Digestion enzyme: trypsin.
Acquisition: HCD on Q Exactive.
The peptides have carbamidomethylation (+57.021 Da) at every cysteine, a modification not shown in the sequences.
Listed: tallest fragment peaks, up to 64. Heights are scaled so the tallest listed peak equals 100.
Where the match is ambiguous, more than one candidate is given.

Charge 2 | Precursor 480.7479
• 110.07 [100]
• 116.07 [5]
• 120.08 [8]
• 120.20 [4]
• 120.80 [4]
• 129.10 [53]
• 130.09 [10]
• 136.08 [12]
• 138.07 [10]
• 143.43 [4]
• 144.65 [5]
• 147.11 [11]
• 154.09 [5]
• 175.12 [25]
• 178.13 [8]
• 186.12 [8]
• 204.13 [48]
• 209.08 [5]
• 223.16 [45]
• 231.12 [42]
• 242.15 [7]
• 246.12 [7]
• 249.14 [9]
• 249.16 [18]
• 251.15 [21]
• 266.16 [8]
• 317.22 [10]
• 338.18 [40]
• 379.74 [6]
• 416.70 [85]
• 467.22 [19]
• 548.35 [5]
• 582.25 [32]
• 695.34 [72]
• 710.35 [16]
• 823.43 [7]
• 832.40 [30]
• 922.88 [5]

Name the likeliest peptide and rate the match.
- KHIDEYR, near certain

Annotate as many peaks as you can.
H immonium (110.07); y6^2 (416.70); y5 (695.34); internal-HI-CO (223.16); y2 (338.18); y4 (582.25); y6 (832.40); y1 (175.12); internal-HI (251.15); y3 (467.22); Y immonium (136.08); b2-NH3 (249.14); b2 (266.16)